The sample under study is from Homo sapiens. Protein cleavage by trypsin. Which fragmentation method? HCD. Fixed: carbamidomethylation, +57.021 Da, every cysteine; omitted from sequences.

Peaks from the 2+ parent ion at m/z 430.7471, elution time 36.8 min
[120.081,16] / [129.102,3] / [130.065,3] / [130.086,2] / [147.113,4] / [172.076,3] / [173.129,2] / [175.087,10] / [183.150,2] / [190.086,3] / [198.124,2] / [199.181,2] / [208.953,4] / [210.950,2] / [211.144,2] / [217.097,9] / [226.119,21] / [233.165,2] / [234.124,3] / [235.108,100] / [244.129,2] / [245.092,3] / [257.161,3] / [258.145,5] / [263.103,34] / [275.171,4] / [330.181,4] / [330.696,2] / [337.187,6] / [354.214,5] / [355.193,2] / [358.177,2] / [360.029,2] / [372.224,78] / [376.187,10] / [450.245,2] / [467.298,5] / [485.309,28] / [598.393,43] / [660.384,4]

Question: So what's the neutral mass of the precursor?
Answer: The value is 859.480 Da, the product of (m/z − 1.00728) and 2.

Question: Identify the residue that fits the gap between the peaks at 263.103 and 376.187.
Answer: The spacing of 113.084 matches leucine or isoleucine (L/I), whose residue mass is 113.084.

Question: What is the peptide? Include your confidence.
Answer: N[Deamidated]FLLPQK 99%

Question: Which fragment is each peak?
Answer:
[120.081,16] [F immonium] / [129.102,3] [y1-H2O] / [130.065,3] [?] / [130.086,2] [y1-NH3] / [147.113,4] [y1] / [172.076,3] [?] / [173.129,2] [?] / [175.087,10] [?] / [183.150,2] [internal-LP-CO] / [190.086,3] [?] / [198.124,2] [internal-PQ-CO] / [199.181,2] [?] / [208.953,4] [?] / [210.950,2] [?] / [211.144,2] [internal-LP] / [217.097,9] [?] / [226.119,21] [internal-PQ] / [233.165,2] [?] / [234.124,3] [?] / [235.108,100] [a2] / [244.129,2] [?] / [245.092,3] [b2-H2O] / [257.161,3] [y2-H2O] / [258.145,5] [y2-NH3] / [263.103,34] [b2] / [275.171,4] [y2] / [330.181,4] [?] / [330.696,2] [?] / [337.187,6] [?] / [354.214,5] [y3-H2O] / [355.193,2] [?] / [358.177,2] [b3-H2O] / [360.029,2] [?] / [372.224,78] [y3] / [376.187,10] [b3] / [450.245,2] [?] / [467.298,5] [y4-H2O] / [485.309,28] [y4] / [598.393,43] [y5] / [660.384,4] [?]

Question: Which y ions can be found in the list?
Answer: y1, y2, y3, y4 and y5.

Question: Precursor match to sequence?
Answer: The calculated m/z equals 430.7475; accordingly, the error equals -0.8 ppm.

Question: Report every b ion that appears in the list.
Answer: b2 and b3.